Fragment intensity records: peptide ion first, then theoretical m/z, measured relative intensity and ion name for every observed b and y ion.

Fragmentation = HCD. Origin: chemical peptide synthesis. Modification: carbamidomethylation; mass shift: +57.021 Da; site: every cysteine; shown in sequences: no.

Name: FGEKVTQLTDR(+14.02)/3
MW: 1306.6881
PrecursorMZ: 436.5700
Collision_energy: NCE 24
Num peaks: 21
189.135 9 y1
203.108 1 y3++
205.097 11 b2
259.650 5 y4++
304.162 11 y2
331.679 3 b6++
374.203 3 y6++
395.708 10 b7++
405.209 66 y3
462.235 4 b4
487.785 10 y8++
518.293 48 y4
552.306 15 y9++
561.303 7 b5
580.817 100 y10++
646.352 11 y5
662.351 9 b6
747.400 17 y6
790.409 24 b7
846.468 9 y7
903.493 1 b8

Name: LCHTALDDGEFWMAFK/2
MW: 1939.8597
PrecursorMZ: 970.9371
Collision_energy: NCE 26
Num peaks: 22
147.113 11 y1
274.122 9 b2
294.181 26 y2
365.218 29 y3
411.181 44 b3
496.259 27 y4
512.229 30 b4
583.266 29 b5
682.338 10 y5
696.350 36 b6
811.377 18 b7
829.407 6 y6
834.380 100 y14++
914.395 10 y15++
926.404 15 b8
1015.471 25 y8
1130.498 23 y9
1245.525 43 y10
1259.536 9 b11
1358.609 30 y11
1429.646 28 y12
1530.693 30 y13

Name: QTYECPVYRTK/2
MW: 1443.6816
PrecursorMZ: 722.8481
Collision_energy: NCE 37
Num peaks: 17
147.113 4 y1
230.114 14 b2
248.160 4 y2
382.227 5 y6++
393.177 3 b3
404.262 13 y3
462.242 5 y7++
522.219 3 b4
567.325 21 y4
608.295 1 y9++
649.795 6 b10++
666.393 9 y5
763.446 100 y6
923.477 53 y7
1052.519 29 y8
1215.583 34 y9
1316.630 8 y10